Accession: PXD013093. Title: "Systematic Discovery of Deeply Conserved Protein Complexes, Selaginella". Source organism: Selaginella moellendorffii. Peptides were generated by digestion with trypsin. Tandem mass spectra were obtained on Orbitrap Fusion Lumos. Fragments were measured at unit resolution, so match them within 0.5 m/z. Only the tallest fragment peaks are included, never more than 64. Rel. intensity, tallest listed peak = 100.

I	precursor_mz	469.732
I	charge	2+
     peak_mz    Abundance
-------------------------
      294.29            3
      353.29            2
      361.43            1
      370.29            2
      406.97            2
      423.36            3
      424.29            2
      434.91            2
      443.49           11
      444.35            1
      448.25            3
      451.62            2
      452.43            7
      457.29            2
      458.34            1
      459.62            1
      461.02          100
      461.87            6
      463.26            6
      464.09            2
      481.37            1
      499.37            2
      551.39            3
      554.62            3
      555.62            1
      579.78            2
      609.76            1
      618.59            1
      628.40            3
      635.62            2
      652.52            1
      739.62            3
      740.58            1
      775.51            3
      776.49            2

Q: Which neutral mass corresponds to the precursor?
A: Multiplying (m/z − 1.00728) by 2 gives a neutral mass of 937.449 Da.

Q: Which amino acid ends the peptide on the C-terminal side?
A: Lysine, K.

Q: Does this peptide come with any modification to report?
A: No modification to report.

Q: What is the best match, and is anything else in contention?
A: QASTQEFK
Reliability: 0.99
Other contenders: none close

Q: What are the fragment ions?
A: 294.29 [y2], 423.36 [y3], 461.02 [p-H2O²⁺], 551.39 [y4], 628.40 [b6-NH3], 739.62 [y6], 740.58 [y6 iso1], 775.51 [b7-NH3], 776.49 [b7-NH3 iso1]

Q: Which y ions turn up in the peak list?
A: y2, y3, y4 and y6.

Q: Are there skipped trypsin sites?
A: No, none.

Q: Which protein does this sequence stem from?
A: Serine hydroxymethyltransferase (SELMODRAFT_271551, D8SGB5), residues 363 to 370; it is shared, with other genes numbering 1.

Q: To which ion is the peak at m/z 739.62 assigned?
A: The peak at m/z 739.62 is the ion y6, which here means the last 6 residues (STQEFK), charge 1+.